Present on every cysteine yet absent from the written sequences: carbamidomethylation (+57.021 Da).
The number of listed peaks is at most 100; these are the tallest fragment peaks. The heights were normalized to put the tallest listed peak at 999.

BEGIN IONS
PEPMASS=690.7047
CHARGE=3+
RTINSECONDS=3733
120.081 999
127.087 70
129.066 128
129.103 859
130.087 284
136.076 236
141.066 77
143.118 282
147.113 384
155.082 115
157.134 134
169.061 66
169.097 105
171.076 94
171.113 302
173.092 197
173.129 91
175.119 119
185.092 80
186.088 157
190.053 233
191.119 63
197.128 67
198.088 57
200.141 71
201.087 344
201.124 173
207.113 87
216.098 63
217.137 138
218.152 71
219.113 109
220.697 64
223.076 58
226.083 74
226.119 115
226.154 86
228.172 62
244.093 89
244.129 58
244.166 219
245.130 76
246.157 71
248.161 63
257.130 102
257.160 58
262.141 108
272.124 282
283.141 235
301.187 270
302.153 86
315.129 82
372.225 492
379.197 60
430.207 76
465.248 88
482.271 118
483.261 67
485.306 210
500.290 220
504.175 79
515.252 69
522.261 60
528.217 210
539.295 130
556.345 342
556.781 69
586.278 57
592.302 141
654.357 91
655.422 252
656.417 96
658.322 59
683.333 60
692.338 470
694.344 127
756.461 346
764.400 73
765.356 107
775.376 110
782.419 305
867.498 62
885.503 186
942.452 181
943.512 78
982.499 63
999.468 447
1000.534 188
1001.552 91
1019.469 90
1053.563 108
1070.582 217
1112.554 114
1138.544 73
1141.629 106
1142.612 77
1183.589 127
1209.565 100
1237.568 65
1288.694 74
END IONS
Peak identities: 120.081 F immonium, 129.103 y1-H2O, 130.087 y1-NH3, 147.113 y1, 226.119 b3-H2O, 226.154 y2-H2O, 244.129 b3, 244.166 y2, 283.141 internal QPG, 301.187 y3, 315.129 internal ANE, 372.225 b4, 430.207 internal PGQF, 465.248 b9(2+), 482.271 b5-H2O, 483.261 b5-NH3, 485.306 y5, 500.290 b5, 556.345 y6, 654.357 b7, 655.422 y7, 756.461 y8, 764.400 b8-H2O, 782.419 b8, 867.498 y9-H2O, 885.503 y9, 982.499 b10-H2O, 1000.534 b10, 1053.563 b11-H2O, 1070.582 y11, 1141.629 y12, 1288.694 y13
Top candidate: GSVKQPGQFAANETVAIAGPK [0.99]
Modified residues: none | Formula: C91H148N26O29 | Calculated mass: 2069.0906 Da | Matched intensity: 47% | Bonds covered: 15 of 20 | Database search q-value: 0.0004 | Neutral mass: 2069.092 Da

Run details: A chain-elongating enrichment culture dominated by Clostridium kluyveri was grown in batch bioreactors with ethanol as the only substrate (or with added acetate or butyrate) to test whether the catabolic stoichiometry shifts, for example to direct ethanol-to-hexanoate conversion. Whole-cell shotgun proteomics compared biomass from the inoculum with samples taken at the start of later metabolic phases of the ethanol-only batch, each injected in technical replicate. Conditions of this sample: organism: Clostridium kluyveri-dominated enrichment culture; material: cell pellet; medium: mineral medium. Proteolysis was carried out with trypsin. Precursors were fragmented using HCD; instrument: Q Exactive.